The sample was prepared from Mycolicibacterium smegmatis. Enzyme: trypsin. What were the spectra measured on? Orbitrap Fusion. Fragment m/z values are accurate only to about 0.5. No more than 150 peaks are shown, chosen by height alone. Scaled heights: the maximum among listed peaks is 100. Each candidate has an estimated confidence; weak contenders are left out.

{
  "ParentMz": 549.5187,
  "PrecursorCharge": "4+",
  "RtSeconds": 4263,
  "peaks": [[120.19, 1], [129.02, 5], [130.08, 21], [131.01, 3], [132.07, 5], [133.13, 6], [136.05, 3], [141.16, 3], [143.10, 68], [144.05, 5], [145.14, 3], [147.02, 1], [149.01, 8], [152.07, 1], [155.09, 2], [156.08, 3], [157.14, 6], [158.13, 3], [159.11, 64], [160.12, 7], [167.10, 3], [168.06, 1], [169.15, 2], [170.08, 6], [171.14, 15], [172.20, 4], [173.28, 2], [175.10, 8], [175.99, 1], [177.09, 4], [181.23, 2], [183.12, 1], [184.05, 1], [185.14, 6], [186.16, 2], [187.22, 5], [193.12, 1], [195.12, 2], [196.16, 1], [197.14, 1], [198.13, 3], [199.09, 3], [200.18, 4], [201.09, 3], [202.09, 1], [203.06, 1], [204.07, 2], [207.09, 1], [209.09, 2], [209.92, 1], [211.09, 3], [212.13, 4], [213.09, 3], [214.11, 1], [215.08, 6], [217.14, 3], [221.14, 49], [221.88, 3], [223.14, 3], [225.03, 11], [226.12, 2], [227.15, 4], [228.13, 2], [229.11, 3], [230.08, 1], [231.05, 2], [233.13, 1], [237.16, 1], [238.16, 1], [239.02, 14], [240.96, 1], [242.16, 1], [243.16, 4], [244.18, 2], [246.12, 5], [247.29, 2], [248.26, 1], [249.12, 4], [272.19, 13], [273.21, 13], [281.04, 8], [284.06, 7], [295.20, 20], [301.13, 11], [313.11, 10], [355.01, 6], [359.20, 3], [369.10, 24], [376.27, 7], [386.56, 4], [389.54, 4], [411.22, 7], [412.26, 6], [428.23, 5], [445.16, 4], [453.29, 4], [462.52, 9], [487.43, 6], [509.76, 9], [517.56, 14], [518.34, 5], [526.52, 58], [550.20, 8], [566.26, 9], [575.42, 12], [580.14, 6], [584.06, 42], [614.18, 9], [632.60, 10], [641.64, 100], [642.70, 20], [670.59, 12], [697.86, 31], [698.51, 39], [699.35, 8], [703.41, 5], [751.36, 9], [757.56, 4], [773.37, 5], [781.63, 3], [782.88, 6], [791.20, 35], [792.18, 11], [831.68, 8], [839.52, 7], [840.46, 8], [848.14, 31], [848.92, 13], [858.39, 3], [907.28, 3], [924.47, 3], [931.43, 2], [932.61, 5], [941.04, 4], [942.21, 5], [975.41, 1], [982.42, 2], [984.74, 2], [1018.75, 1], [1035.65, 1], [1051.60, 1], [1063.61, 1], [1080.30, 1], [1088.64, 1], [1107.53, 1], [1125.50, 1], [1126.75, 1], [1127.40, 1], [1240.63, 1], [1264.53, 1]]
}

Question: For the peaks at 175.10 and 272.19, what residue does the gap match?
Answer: The gap equals 97.09 and corresponds to proline (P), which has a residue mass of 97.05.

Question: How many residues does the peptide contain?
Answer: 18 residues.

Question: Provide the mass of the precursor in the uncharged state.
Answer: 2194.046 Da, calculated as (m/z − 1.00728) × 4.

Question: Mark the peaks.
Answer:
175.10	y1
272.19	y2
428.23	y3
614.18	y4
751.36	y5
462.52	y7^2
526.52	y8^2
584.06	y9^2
641.64	y10^2
697.86	y11^2
848.14	y13^2
941.04	y14^2
171.14	b2
157.14	y1-18
143.10	a2
200.18	a3
791.20	y12^2 or b14^2
159.11	immonium W

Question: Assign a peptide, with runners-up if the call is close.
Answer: AVGSWNWIDDQTAHWRPR, probability 99%

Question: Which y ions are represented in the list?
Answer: y1, y2, y3, y4, y5, y7, y8, y9, y10, y11, y13 and y14.